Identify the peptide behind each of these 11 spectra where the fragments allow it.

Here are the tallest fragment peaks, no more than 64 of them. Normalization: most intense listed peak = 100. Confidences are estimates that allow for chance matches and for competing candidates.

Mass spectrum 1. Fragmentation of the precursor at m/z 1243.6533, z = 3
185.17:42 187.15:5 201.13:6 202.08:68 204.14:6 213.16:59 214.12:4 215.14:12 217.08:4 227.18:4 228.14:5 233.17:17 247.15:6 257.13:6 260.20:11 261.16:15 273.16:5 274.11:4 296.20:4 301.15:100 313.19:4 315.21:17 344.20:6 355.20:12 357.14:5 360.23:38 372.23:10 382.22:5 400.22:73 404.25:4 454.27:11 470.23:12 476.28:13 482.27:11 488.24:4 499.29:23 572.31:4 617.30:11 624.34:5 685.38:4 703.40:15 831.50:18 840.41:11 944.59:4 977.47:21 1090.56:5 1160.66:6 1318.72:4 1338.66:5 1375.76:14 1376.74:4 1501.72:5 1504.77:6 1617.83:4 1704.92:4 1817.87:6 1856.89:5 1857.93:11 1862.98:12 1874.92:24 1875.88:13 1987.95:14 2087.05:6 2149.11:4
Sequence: unidentified

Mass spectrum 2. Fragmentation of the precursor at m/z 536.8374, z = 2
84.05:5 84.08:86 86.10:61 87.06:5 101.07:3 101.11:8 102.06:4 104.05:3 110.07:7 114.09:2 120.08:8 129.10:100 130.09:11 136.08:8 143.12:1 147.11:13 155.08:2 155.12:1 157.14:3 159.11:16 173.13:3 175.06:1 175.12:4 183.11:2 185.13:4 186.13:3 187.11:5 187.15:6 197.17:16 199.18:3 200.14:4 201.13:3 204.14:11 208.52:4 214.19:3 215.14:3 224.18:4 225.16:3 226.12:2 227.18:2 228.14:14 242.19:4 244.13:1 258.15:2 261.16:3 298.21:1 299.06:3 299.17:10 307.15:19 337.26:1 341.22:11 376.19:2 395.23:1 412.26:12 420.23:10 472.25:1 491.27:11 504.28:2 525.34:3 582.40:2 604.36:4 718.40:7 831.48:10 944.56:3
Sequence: unidentified

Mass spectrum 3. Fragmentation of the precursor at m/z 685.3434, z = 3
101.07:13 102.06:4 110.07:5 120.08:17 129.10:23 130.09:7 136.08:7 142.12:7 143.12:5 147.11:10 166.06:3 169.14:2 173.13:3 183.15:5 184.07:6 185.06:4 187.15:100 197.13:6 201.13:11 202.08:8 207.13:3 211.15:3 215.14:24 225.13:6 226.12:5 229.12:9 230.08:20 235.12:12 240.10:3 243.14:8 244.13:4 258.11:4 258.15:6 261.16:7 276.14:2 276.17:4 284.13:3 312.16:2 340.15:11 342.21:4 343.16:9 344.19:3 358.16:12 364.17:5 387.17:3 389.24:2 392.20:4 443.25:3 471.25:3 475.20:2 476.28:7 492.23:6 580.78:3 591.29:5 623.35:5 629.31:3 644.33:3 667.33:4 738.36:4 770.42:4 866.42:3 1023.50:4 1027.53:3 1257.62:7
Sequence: DLNKNLVSM(ox)Q(deam)EIFINMK - 75%; DLNKN(deam)LVSM(ox)QEIFINMK - 10%
Localization is not certain.
Fragment ions (top candidate):
102.06 imm. E
120.08 imm. F
129.10 y1-H2O
130.09 y1-NH3
147.11 y1
201.13 a2
229.12 b2
343.16 b3
392.20 y3
471.25 b4
580.78 b10^2
629.31 y10^2
1023.50 y8
1027.53 precursor^2
1257.62 y10

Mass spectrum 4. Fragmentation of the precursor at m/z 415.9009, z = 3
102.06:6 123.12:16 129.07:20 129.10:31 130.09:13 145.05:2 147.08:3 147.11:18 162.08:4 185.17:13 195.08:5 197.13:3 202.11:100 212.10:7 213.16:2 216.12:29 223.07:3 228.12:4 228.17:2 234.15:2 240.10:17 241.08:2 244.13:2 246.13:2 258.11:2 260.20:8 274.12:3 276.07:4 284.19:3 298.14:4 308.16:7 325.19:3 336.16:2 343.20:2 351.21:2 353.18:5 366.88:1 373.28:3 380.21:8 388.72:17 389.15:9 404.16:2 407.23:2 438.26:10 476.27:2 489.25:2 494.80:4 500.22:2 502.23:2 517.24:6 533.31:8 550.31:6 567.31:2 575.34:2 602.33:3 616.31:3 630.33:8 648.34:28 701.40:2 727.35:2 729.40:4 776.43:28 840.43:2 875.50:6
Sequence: EQLVKDC(cam)LIK - 99%
Formula: C54H96N14O17S
Cleavages seen: 8 of 9
Residues whose order the peaks leave open: E1-Q2
Fragment ions:
102.06 a1
129.10 y1-H2O
130.09 y1-NH3
147.11 y1
240.10 b2-H2O
241.08 b2-NH3
258.11 b2
260.20 y2
343.20 a3
353.18 b3-H2O
373.28 y3
380.21 y6-NH3^2
388.72 y6^2
389.15 int(DC(cam)L)
404.16 int(KDC(cam))
438.26 y7^2
494.80 y8^2
502.23 int(DC(cam)LI)
517.24 int(KDC(cam)L)
533.31 y4
630.33 y5-H2O
648.34 y5
776.43 y6
875.50 y7

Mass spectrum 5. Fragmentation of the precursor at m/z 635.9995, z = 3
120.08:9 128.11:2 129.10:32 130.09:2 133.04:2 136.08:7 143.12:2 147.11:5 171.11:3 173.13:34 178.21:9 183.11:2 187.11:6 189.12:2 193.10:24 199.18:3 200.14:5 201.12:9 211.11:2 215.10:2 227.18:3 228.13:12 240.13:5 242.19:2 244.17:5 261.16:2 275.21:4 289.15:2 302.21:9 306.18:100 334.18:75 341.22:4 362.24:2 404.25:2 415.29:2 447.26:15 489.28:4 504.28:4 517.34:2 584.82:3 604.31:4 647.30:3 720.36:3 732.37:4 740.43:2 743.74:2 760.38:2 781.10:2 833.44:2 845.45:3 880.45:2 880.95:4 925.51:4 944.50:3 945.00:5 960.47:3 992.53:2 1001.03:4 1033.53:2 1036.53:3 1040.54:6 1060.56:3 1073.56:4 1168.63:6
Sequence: none found

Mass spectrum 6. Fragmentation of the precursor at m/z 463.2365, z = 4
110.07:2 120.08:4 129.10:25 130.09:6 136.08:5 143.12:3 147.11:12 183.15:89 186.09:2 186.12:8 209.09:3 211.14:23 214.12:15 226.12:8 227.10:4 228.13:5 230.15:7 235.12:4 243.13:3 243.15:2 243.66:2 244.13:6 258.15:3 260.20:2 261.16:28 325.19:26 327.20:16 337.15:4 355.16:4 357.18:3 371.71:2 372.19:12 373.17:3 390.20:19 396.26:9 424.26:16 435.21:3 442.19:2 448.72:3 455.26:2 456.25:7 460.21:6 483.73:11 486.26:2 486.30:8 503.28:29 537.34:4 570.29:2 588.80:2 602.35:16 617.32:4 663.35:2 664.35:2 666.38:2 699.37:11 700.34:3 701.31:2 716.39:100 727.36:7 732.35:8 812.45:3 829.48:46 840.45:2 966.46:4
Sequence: no reliable match

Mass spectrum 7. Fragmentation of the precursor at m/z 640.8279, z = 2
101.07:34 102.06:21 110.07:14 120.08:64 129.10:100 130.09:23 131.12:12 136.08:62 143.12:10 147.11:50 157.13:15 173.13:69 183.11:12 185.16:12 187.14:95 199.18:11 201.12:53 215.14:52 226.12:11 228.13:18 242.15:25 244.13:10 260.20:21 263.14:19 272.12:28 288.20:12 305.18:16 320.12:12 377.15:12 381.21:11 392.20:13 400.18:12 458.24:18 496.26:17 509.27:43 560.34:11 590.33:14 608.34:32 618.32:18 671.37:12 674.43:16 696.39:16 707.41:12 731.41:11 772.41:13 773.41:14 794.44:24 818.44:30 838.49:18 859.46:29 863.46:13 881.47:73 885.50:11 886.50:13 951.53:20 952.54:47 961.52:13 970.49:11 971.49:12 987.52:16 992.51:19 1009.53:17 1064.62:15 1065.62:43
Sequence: (ac)-DLQSSVVGFGTK at M+1 - 90%
Formula: C56H90N14O20
Cleavages seen: 8 of 11
Residues whose order the peaks leave open: D1-L2, G8-F9, G10-T11
Fragment ions:
101.07 imm. Q
120.08 imm. F
129.10 y1-H2O
130.09 y1-NH3
147.11 y1
305.18 y3
496.26 y10-H2O^2
509.27 y5
590.33 y6-H2O
608.34 y6
707.41 y7
794.44 y8
863.46 y9-H2O
881.47 y9
992.51 y10-NH3
1009.53 y10

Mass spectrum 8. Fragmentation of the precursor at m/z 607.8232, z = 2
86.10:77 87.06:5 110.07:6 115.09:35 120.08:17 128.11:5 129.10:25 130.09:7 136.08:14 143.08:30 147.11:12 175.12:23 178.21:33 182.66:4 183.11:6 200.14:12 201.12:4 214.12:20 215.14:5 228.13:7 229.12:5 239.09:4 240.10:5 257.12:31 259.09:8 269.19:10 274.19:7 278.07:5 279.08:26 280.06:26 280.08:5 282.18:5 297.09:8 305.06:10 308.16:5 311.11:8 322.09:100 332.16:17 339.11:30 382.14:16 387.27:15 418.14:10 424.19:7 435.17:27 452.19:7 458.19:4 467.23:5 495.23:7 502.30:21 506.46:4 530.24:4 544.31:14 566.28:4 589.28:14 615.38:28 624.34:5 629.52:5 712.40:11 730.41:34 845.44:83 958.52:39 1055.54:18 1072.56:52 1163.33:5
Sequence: (ac)-VNLDDLDIVR at M+1 - 85%; (ac)-VN(deam)LDDLDIVR - 5%
Either deamidation, or the instrument picked a heavier isotope.
Formula: C52H88N14O19
Cleavages seen: 9 of 9
Residues whose order the peaks leave open: none
Fragment ions (top candidate):
86.10 imm. L/I
87.06 imm. N
175.12 y1
228.13 a2
274.19 y2
387.27 y3
458.19 int(NLDD)
502.30 y4
615.38 y5
712.40 y6-H2O
730.41 y6
845.44 y7
958.52 y8
1055.54 y9-NH3
1072.56 y9

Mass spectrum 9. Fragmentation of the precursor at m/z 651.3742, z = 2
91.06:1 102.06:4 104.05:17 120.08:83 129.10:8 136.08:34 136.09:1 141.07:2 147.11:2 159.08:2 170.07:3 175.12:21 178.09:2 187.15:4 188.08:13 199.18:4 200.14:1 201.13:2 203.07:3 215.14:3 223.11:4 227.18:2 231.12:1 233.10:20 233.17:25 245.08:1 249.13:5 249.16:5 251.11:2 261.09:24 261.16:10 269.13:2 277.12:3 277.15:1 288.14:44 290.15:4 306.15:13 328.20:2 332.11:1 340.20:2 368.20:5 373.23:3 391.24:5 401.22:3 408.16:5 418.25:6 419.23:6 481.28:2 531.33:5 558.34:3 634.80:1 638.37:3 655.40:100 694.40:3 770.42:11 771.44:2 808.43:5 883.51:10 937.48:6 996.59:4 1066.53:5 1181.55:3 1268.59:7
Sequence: unknown

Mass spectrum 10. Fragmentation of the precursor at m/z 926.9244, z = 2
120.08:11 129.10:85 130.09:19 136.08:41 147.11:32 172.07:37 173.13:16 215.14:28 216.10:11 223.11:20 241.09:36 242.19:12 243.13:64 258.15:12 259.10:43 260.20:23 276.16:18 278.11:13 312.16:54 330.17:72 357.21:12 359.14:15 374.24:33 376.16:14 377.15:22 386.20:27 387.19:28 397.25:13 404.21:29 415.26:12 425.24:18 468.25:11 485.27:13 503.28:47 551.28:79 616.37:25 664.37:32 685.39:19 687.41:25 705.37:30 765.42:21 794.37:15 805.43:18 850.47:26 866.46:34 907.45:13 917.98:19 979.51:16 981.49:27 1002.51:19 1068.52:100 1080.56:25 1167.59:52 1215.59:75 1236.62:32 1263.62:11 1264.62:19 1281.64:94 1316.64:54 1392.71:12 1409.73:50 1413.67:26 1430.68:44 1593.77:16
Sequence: GNSYNTFSDTTLFQEK at M+1 - 90%
Formula: C81H118N20O30
Cleavages seen: 14 of 15
Residues whose order the peaks leave open: G1-N2
Fragment ions:
120.08 imm. F
129.10 y1-H2O
130.09 y1-NH3
136.08 imm. Y
147.11 y1
172.07 b2
215.14 int(TL)
216.10 int(NT)
241.09 b3-H2O
258.15 y2-H2O
259.10 b3
276.16 y2
278.11 int(YN)
386.20 y3-H2O
387.19 y3-NH3
404.21 y3
551.28 y4
664.37 y5
765.42 y6
866.46 y7
981.49 y8
1068.52 y9
1215.59 y10
1316.64 y11
1413.67 y12-NH3
1430.68 y12

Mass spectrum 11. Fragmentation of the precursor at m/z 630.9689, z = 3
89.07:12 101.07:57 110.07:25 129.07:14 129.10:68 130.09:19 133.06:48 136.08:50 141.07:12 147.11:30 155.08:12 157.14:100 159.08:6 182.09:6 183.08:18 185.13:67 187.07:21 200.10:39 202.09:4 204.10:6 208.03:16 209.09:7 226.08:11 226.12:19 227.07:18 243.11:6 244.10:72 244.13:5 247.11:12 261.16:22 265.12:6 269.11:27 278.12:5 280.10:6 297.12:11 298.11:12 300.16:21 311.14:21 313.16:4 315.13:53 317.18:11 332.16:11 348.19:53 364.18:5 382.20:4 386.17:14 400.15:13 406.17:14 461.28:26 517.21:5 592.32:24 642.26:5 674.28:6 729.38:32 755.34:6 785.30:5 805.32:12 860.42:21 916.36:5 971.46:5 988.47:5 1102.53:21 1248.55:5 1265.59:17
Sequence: no reliable match

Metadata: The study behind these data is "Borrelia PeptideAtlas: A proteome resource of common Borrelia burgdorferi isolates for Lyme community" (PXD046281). Sample from Borreliella burgdorferi. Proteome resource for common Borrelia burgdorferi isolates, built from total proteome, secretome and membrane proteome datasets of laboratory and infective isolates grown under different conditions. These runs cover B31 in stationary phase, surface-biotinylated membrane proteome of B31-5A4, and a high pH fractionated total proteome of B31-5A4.